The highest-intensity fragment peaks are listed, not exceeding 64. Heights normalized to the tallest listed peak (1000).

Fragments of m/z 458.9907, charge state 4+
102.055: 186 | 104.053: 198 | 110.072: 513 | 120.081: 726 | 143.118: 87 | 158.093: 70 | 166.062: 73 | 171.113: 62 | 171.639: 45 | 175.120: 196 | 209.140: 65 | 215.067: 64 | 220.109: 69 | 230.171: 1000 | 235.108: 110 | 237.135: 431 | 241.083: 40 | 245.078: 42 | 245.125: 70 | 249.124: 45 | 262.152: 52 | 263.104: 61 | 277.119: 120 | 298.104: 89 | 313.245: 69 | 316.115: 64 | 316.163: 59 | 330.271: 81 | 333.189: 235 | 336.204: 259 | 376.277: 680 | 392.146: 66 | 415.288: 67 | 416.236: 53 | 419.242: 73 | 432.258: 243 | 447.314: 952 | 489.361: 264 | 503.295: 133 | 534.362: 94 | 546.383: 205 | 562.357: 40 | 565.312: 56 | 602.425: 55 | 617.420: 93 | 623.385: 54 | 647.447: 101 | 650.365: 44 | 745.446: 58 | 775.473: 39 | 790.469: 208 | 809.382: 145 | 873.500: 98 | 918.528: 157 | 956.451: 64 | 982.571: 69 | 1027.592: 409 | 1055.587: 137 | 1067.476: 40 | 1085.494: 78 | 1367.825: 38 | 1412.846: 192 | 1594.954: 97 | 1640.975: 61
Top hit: VHVTQEDFEMAVAK[TMT6plex]
Certainty: high, 99%
Mods: a TMT 6/10/11-plex tag on K14
Theoretical neutral mass: 1831.9341 Da
Mass error: -0.2 ppm
Bond coverage: 10 of 13
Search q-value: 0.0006
Organism: Homo sapiens
Observed mass: 1831.934 Da
Order not fixed by the main ion series: V1-H2, T4-Q5, E6-D7
Interpreted peaks: 102.06 -> immonium E; 104.05 -> immonium M; 110.07 -> immonium H; 120.08 -> immonium F; 143.12 -> internal AV-CO; 171.11 -> internal AV; 209.14 -> a2; 230.17 -> whole tag; 235.11 -> internal DF-CO; 237.14 -> b2; 245.08 -> internal ED; 249.12 -> internal FE-CO; 263.10 -> internal DF; 277.12 -> internal FE; 336.20 -> b3; 376.28 -> y1; 392.15 -> internal EDF; 419.24 -> b4-H2O; 447.31 -> y2; 546.38 -> y3; 565.31 -> b5; 617.42 -> y4; 809.38 -> b7; 956.45 -> b8; 1067.48 -> b9-H2O; 1085.49 -> b9

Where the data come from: The origin of the sample is Homo sapiens. Conditions of this sample: strain: iPSC line with NKX2-1 GFP and SFTPC tdTomato reporters; material: iPSC-derived alveolar epithelial type 2 cells; genotype: doxycycline-inducible KRAS G12D in AAVS1; extract: whole proteome; tmt mix: doxycycline vs vehicle. The peptides result from digestion with trypsin. MS used: Q Exactive HF-X. These are deconvoluted peaks, so an ion of higher charge, the precursor included, can appear at its 1+ m/z.